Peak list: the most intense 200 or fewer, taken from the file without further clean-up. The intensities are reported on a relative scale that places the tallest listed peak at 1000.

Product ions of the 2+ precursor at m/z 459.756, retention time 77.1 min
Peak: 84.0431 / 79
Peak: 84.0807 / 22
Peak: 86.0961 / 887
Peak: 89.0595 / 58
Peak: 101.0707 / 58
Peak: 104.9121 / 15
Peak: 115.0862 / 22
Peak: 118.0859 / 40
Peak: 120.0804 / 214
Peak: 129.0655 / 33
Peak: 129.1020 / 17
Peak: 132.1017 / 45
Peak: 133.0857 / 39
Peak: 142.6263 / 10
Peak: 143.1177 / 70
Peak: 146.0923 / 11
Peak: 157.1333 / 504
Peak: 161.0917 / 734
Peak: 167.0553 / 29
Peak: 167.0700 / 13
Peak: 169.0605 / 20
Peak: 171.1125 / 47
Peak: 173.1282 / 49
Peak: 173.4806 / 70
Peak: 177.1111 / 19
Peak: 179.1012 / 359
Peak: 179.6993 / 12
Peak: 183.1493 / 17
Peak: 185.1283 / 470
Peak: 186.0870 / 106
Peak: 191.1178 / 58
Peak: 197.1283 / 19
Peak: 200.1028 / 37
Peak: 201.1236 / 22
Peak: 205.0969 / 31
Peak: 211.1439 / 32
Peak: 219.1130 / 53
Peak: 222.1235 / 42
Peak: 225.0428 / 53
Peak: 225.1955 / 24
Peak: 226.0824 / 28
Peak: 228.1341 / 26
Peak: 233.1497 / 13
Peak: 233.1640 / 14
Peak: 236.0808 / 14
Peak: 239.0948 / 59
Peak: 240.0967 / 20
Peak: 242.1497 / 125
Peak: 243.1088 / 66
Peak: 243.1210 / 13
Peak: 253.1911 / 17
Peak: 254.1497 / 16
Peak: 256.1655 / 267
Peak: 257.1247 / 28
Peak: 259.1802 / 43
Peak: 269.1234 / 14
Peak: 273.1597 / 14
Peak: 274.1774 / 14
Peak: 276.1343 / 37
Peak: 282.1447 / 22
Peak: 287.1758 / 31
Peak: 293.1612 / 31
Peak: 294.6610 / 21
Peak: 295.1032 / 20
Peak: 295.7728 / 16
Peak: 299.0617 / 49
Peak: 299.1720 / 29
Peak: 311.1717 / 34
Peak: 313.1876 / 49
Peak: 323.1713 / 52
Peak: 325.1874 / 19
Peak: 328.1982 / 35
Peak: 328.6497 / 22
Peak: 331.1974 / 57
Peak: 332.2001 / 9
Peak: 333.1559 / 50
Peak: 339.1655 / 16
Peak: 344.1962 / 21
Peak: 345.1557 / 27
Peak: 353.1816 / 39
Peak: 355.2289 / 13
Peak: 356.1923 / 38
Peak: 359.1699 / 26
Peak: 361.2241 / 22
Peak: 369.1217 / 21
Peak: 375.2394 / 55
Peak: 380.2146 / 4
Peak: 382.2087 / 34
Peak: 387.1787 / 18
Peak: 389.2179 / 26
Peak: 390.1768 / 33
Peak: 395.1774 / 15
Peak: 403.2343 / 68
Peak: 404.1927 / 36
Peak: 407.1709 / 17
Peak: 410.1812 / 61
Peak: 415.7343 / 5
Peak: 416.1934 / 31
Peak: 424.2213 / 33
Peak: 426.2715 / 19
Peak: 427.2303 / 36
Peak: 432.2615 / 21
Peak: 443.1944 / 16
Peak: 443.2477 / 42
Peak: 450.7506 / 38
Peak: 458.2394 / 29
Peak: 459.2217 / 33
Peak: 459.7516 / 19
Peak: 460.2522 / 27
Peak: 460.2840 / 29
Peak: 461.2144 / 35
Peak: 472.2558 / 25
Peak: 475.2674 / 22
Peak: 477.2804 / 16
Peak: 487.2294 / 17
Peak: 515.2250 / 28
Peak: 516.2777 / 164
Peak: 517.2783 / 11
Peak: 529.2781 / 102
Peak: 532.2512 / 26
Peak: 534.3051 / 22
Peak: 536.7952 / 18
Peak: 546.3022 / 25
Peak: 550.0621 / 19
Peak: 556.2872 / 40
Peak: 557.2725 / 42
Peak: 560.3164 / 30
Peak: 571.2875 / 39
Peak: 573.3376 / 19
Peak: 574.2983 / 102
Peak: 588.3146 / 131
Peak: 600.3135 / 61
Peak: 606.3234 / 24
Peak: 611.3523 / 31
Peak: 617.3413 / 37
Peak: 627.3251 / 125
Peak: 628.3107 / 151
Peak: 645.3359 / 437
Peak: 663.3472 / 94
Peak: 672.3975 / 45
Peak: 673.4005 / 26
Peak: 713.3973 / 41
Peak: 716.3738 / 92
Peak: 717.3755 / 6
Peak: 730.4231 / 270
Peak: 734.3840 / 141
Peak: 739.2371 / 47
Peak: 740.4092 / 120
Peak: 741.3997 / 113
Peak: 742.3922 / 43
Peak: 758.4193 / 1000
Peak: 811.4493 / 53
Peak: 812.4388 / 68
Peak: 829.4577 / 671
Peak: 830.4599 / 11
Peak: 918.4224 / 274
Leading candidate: ALAFGQGLAA (prob. 99%)
Calculated monoisotopic mass: 917.4971 Da; Share of listed intensity explained: 68%; Backbone bonds with an ion: 7 of 9; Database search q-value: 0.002; Stretches of unproven order: A1-L2, G5-Q6
What each peak is: y2 at 161.0917, y3 at 274.1774, y4 at 331.1974, y6 at 516.2777, y7 at 663.3472, y8 at 734.3840, b2 at 185.1283, b3 at 256.1655, b4 at 403.2343, b6 at 588.3146, b7 at 645.3359, b8 at 758.4193, b9 at 829.4577, y4-H2O at 313.1876, b6-NH3 at 571.2875, b7-H2O at 627.3251, b7-NH3 at 628.3107, b8-H2O at 740.4092, b8-NH3 at 741.3997, b9-H2O at 811.4493, a2 at 157.1333, a4 at 375.2394, a6 at 560.3164, a7 at 617.3413, a8 at 730.4231, p-H2O^2 at 450.7506, internal-GL-CO at 143.1177, internal-GL at 171.1125, internal-GQ at 186.0870, internal-AF-CO at 191.1178, internal-FG at 205.0969, internal-AF at 219.1130, internal-GLA at 242.1497, internal-GQG at 243.1088, internal-AFG at 276.1343, internal-QGL at 299.1720, internal-FGQ at 333.1559, internal-GQGL at 356.1923, internal-LAFG at 389.2179, internal-FGQG at 390.1768, internal-AFGQ at 404.1927, Imm-Q-NH3 at 84.0431, Imm-L/I at 86.0961, Imm-Q at 101.0707, Imm-F at 120.0804, y4+i at 332.2001, y6+i at 517.2783, b9+i at 830.4599

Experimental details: Species of origin: Homo sapiens. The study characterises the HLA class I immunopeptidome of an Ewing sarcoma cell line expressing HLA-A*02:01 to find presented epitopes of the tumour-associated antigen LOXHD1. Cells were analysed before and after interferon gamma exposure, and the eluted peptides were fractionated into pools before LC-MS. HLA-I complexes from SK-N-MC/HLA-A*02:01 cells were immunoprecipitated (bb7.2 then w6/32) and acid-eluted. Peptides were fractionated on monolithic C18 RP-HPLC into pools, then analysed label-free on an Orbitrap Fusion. Sample details: run type: fraction series; strain: SK-N-MC expressing HLA-A*02:01; material: cells; health: Ewing sarcoma; treatment: untreated; extract: HLA class I peptides (bb7.2 immunoprecipitation); fraction: 2. Protease treatment was omitted before the peptides were measured. Acquired on Orbitrap Fusion.